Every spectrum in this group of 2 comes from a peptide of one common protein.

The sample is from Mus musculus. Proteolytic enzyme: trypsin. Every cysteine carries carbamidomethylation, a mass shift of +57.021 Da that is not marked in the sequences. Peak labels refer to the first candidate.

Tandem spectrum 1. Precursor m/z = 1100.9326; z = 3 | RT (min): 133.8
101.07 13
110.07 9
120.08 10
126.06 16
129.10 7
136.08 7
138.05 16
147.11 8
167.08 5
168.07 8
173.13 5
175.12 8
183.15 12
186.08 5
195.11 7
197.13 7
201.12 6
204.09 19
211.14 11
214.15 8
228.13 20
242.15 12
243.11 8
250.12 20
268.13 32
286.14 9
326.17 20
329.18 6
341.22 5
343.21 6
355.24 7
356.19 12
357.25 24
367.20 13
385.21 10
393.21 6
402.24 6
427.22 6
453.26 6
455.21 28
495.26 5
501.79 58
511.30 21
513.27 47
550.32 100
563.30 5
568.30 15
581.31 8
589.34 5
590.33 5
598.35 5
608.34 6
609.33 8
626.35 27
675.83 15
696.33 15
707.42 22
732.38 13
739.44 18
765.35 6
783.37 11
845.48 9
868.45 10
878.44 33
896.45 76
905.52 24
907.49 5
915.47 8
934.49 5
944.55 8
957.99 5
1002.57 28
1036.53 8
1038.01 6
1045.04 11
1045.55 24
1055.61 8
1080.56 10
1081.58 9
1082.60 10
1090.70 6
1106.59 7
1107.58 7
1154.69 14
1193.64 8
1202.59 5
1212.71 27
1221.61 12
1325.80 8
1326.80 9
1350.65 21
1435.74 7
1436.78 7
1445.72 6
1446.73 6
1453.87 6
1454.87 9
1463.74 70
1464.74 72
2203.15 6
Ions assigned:
175.12 → y(1)
343.21 → y(3)
511.30 → y(5)
707.42 → y(7)
905.52 → y(9)
453.26 → y(9)²⁺
1002.57 → y(10)
501.79 → y(10)²⁺
550.32 → y(11)²⁺
1212.71 → y(12)
1325.80 → y(13)
581.31 → b(6)
696.33 → b(7)
783.37 → b(8)
896.45 → b(9)
1106.59 → b(11)
1221.61 → b(12)
1350.65 → b(13)
675.83 → b(13)²⁺
1463.74 → b(14)
732.38 → b(14)²⁺
1045.04 → b(20)²⁺
1082.60 → y(11)-NH3
598.35 → y(12)-NH3²⁺
563.30 → b(6)-H2O
765.35 → b(8)-H2O
878.44 → b(9)-H2O
1445.72 → b(14)-H2O
915.47 → b(18)-H2O²⁺
1036.53 → b(20)-NH3²⁺
868.45 → a(9)
1435.74 → a(14)
173.13 → int(LS-CO)
183.15 → int(LP-CO)
195.11 → int(PP)
197.13 → int(PV)
201.12 → int(LS)
211.14 → int(LP)
214.15 → int(QL-CO)
228.13 → int(VQ)
242.15 → int(QL)
268.13 → int(PST-H2O)
286.14 → int(PST)
326.17 → int(PLD)
329.18 → int(TVQ)
341.22 → int(VQL)
355.24 → int(QLL)
385.21 → int(PSTV)
393.21 → int(PPPT)
455.21 → int(PLDE)
513.27 → int(PSTVQ)
568.30 → int(PLDEL)
589.34 → int(PPPTPV)
626.35 → int(PSTVQL)
101.07 → Q immonium
110.07 → H immonium
1045.55 → b(20)²⁺ M+1
1107.58 → b(11) M+1
1326.80 → y(13) M+1
1446.73 → b(14)-H2O M+1
1464.74 → b(14) M+1
Proposed sequence: HGLSSVDSLPLDELPSTVQLLPPPTPVPAPAR (99%)

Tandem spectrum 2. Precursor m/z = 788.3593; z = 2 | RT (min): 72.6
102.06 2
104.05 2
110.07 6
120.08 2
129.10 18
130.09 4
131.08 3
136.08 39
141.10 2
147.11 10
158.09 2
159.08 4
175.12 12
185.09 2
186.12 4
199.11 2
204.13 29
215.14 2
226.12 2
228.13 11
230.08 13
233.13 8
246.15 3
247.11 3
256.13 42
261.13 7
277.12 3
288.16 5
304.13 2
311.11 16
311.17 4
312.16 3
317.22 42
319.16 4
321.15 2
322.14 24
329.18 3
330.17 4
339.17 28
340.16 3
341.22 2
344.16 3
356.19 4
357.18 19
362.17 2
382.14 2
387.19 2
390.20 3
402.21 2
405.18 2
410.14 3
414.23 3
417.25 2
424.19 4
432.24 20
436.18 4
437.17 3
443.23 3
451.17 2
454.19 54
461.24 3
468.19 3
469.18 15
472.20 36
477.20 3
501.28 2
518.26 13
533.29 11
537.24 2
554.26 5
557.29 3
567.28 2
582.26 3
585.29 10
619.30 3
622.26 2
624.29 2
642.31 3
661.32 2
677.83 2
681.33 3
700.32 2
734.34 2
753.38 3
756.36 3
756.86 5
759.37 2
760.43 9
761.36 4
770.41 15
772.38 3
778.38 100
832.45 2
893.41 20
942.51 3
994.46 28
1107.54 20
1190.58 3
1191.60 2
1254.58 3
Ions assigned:
175.12 → y(1)
246.15 → y(2)
461.24 → y(4)
518.26 → y(5)
681.33 → y(6)
778.38 → y(7)
893.41 → y(8)
994.46 → y(9)
1107.54 → y(10)
1254.58 → y(11)
159.08 → b(2)
322.14 → b(3)
469.18 → b(4)
582.26 → b(5)
158.09 → y(1)-NH3
761.36 → y(7)-NH3
1190.58 → y(11)-CH4SO
700.32 → y(12)-H2O²⁺
304.13 → b(3)-H2O
405.18 → b(4)-CH4SO
451.17 → b(4)-H2O
734.34 → b(7)-CH4SO
131.08 → a(2)
554.26 → a(5)
756.36 → p-CH4SO²⁺
312.16 → int(LTD-H2O)
330.17 → int(LTD)
344.16 → int(M[+15.9949]LT-H2O)
362.17 → int(M[+15.9949]LT)
382.14 → int(AYM[+15.9949])
436.18 → int(YGSQ)
477.20 → int(M[+15.9949]LTD)
104.05 → M immonium
136.08 → Y immonium
756.86 → p-CH4SO²⁺ M+1
Proposed sequence: SAYM[+15.9949]LTDPYGSQAR (99%)

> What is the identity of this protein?
Proline-rich transmembrane protein 3 (Prrt3, Q6PE13).

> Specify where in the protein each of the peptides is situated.
SAYMLTDPYGSQAR (508-521), HGLSSVDSLPLDELPSTVQLLPPPTPVPAPAR (913-944).

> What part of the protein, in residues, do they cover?
Of 971 residues, they cover 46 (5%).